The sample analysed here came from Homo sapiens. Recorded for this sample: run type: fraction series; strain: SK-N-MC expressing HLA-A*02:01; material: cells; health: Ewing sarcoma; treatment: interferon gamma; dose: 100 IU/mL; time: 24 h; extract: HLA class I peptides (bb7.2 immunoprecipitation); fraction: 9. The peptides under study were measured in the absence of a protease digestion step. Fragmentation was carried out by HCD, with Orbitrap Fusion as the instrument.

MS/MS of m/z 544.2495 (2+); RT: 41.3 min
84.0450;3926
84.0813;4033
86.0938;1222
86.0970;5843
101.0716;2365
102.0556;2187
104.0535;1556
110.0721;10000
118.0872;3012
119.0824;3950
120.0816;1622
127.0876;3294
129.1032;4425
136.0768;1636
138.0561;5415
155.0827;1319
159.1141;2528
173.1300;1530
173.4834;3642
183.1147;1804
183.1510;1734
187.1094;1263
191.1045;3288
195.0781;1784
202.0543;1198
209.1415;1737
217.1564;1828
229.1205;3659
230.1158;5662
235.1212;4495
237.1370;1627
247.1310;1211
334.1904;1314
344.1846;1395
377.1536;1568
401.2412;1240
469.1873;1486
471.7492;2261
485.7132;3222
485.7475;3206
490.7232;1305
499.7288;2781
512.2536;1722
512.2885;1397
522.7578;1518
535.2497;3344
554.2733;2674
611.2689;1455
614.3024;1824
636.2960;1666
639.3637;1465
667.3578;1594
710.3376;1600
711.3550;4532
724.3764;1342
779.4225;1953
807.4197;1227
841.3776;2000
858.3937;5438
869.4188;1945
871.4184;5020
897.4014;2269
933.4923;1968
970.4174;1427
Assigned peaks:
84.05,immonium E-H2O
101.07,immonium Q
102.06,immonium E
104.05,immonium M
110.07,immonium H
118.09,y1
229.12,y2-H2O
230.12,b2
247.13,y2
334.19,int(PHV)
377.15,b3
485.71,b8++
512.25,p-CH4SO++
535.25,p-H2O++
611.27,b5
614.30,y5
710.34,b6
711.36,y6
841.38,b7
858.39,y7
970.42,b8
Best match: TQM[+15.9949]PHVMEV 99%
Mass error: +0.6 ppm; Source protein: Ryanodine receptor 2 (RYR2, Q92736); Position in protein: 3229-3237; Species: Homo sapiens; Order not shown by the fragments: T1-Q2